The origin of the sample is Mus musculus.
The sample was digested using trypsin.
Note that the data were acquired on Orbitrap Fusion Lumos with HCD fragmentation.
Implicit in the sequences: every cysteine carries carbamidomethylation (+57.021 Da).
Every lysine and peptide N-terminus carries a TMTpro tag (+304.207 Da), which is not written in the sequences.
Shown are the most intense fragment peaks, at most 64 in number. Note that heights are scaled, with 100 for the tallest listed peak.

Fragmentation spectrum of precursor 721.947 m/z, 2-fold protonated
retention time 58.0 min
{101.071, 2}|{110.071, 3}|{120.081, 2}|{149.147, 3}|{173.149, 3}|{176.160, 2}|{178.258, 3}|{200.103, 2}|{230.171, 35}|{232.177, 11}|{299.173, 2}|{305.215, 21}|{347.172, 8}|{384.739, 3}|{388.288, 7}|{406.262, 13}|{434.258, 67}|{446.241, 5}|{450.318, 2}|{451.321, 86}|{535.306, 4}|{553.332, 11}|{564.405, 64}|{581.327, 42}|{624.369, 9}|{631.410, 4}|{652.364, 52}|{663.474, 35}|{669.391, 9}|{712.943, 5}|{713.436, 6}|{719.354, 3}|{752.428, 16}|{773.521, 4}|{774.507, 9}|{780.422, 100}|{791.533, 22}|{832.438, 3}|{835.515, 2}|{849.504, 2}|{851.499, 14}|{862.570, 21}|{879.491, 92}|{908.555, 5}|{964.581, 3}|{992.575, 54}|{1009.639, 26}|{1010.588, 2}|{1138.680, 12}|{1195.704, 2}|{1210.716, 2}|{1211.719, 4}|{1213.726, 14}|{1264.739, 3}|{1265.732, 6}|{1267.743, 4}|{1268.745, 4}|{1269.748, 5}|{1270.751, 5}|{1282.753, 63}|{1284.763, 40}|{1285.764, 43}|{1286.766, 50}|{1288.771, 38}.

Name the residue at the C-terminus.
Lysine, i.e. K.

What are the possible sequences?
EFAQVIK, 99%

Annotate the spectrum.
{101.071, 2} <imm. Q>|{110.071, 3} <?>|{120.081, 2} <imm. F>|{149.147, 3} <?>|{173.149, 3} <?>|{176.160, 2} <?>|{178.258, 3} <?>|{200.103, 2} <internal AQ>|{230.171, 35} <?>|{232.177, 11} <?>|{299.173, 2} <internal AQV>|{305.215, 21} <tag ion>|{347.172, 8} <internal FAQ>|{384.739, 3} <?>|{388.288, 7} <?>|{406.262, 13} <a1>|{434.258, 67} <b1>|{446.241, 5} <internal FAQV>|{450.318, 2} <?>|{451.321, 86} <y1>|{535.306, 4} <?>|{553.332, 11} <a2>|{564.405, 64} <y2>|{581.327, 42} <b2>|{624.369, 9} <a3>|{631.410, 4} <?>|{652.364, 52} <b3>|{663.474, 35} <y3>|{669.391, 9} <?>|{712.943, 5} <p-H2O++>|{713.436, 6} <p-NH3++>|{719.354, 3} <?>|{752.428, 16} <a4>|{773.521, 4} <y4-H2O>|{774.507, 9} <y4-NH3>|{780.422, 100} <b4>|{791.533, 22} <y4>|{832.438, 3} <?>|{835.515, 2} <?>|{849.504, 2} <?>|{851.499, 14} <a5>|{862.570, 21} <y5>|{879.491, 92} <b5>|{908.555, 5} <?>|{964.581, 3} <a6>|{992.575, 54} <b6>|{1009.639, 26} <y6>|{1010.588, 2} <?>|{1138.680, 12} <?>|{1195.704, 2} <?>|{1210.716, 2} <?>|{1211.719, 4} <?>|{1213.726, 14} <?>|{1264.739, 3} <?>|{1265.732, 6} <?>|{1267.743, 4} <?>|{1268.745, 4} <?>|{1269.748, 5} <?>|{1270.751, 5} <?>|{1282.753, 63} <?>|{1284.763, 40} <?>|{1285.764, 43} <?>|{1286.766, 50} <?>|{1288.771, 38} <?>.

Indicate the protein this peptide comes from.
Fumarate hydratase, mitochondrial (Fh, P97807), residues 221 to 227.

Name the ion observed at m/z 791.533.
The peak at m/z 791.533 is assigned to y4, which represents the last 4 residues (QVIK), charge 1+.